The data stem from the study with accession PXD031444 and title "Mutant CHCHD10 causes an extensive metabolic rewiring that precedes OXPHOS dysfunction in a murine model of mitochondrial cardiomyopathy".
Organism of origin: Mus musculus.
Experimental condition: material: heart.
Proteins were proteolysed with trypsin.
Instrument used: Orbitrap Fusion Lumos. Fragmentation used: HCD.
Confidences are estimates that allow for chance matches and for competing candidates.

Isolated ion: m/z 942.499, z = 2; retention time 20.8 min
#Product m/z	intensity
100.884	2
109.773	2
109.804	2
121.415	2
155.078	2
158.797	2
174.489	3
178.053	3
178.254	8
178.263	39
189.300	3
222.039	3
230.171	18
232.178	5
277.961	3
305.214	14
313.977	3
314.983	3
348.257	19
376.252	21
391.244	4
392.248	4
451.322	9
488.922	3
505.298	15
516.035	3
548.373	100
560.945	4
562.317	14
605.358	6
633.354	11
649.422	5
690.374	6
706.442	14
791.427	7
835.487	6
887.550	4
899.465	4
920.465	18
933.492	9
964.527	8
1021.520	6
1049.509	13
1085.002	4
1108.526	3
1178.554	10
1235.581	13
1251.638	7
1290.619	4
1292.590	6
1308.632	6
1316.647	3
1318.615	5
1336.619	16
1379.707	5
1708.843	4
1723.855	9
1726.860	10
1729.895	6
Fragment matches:
ion	m/z
y1 +K(tmtpro)	451.322
y2 +P	548.373
y3 +T	649.422
y4 +G	706.442
y5 +E	835.487
y6 +E	964.527
y9 +GTE	1251.638
y11 +GA	1379.707
b1 +(tmtpro)-A	376.252
b2 +E	505.298
b3 +G	562.317
b4 +A	633.354
b5 +G	690.374
b6 +T	791.427
b7 +E	920.465
b8 +E	1049.509
b9 +E	1178.554
b10 +G	1235.581
b11 +T	1336.619
b11-H2O	1318.615
a1	348.257
a4	605.358
a8	1021.520
a11	1308.632
prec-H2O²⁺	933.492
intact tag	305.214
Peptide: (tmtpro)-AEGAGTEEEGTPK(tmtpro)
Estimated probability: 0.99
Close rivals: none close
Formula: C67[13C]14H132N16[15N]4O30
Calculated monoisotopic mass: 1882.9769 Da
Intensity explained: 67%
Bond coverage: 12 of 12
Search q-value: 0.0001
Protein: Brain acid soluble protein 1 (Basp1, Q91XV3)
Species: Mus musculus
Observed mass: 1882.983 Da